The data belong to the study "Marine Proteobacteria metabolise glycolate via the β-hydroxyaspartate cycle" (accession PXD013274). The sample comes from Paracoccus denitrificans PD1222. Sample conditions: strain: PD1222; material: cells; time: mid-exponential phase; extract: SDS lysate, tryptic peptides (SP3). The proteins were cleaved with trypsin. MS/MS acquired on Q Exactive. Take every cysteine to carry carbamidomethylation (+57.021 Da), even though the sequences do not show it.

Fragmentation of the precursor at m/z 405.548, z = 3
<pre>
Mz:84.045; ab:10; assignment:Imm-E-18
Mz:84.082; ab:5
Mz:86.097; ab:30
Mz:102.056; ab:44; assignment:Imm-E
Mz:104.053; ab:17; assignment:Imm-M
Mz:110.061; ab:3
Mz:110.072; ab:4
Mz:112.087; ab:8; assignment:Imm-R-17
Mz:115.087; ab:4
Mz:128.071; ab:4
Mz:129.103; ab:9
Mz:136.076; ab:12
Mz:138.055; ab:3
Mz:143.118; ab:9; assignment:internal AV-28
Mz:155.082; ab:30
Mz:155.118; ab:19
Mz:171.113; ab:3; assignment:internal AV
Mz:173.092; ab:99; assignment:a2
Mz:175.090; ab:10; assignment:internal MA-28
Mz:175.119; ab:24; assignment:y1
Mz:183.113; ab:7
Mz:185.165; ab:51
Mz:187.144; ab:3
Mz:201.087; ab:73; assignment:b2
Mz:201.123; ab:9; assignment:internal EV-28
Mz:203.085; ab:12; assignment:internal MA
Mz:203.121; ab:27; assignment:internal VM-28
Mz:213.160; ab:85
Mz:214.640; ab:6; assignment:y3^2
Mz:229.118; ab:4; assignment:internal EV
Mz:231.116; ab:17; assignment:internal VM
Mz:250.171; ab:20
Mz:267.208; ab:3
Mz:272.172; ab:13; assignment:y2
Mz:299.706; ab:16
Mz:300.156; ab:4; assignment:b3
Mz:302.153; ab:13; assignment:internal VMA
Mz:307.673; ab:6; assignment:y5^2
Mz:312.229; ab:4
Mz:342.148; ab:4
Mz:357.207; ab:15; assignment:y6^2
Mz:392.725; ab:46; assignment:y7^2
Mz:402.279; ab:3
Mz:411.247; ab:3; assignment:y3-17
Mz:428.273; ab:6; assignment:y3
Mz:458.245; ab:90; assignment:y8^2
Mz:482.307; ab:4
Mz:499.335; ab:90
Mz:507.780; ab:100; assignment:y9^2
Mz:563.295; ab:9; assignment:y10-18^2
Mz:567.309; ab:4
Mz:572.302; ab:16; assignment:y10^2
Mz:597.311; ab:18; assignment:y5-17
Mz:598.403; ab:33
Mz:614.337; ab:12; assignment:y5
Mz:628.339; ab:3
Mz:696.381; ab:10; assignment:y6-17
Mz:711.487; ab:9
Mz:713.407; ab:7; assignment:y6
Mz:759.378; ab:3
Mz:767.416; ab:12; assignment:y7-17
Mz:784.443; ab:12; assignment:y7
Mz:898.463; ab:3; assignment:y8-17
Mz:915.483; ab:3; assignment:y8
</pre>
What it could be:
1) AEVMAVGERPR (secure, 99%)
Molecular formula: C50H87N17O16S | Share of listed intensity explained: 62% | Cleavages seen: 9 of 10 | Taxon: Paracoccus denitrificans | Measured neutral mass: 1213.622 Da
Further peaks fit a co-eluting peptide: VLVPVKR, charge 2, m/z 405.78; its peaks: b2 (213.16) | b3 (312.23) | y4 (499.34) | y5 (598.40) | y6 (711.49)